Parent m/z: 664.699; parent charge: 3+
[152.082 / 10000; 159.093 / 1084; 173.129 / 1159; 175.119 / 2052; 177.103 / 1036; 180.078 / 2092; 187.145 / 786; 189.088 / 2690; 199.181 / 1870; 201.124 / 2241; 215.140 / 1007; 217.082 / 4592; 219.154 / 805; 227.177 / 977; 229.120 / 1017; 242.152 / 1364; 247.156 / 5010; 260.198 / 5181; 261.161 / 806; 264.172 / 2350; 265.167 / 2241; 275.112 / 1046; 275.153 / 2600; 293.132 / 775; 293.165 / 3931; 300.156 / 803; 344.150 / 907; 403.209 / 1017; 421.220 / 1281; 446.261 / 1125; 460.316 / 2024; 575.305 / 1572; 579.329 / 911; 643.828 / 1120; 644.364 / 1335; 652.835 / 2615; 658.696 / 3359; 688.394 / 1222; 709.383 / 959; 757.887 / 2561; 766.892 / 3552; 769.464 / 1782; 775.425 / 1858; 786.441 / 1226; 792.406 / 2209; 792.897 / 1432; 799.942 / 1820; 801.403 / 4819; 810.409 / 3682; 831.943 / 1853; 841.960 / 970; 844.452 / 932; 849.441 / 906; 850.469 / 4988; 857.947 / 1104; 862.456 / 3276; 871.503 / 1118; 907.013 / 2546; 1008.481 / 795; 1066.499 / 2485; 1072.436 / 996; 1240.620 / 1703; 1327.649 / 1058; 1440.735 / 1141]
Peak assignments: a1 at 152.082 | y2 at 260.198 | y15++ at 850.469 | b14-H2O++ at 801.403 | b2 at 293.165 | b14++ at 810.409 | b13++ at 766.892 | prec-H2O+++ at 658.696 | b11++ at 652.835 | b2-H2O at 275.153 | b13-H2O++ at 757.887 | y16++ at 907.013 | SL internal at 201.124 | a2 at 265.167 | b1 at 180.078 | y4 at 460.316 | LI-CO internal at 199.181 | LQ internal at 242.152 | b3 at 421.220 | y14++ at 786.441 | SL-CO internal at 173.129 | b11-H2O++ at 643.828 | b15-H2O++ at 857.947 | LD internal at 229.120 | b3-H2O at 403.209 | LI internal at 227.177 | y15-NH3++ at 841.960 | b12++ at 709.383 | y3++ at 187.145
Likeliest peptide: [+42.0106]-HLQLAIRGDEELDSLIK
ID confidence: more likely than not
Precursor neutral mass: 1991.075 Da

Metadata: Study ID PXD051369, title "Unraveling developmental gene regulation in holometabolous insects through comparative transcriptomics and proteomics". The biological material was derived from Bombyx mori. Experimental condition: material: whole animal; time: pupa, day 3 post-pupation; stage: pupa. The proteins had been digested by trypsin. Run on Orbitrap Exploris 480, fragmented with HCD.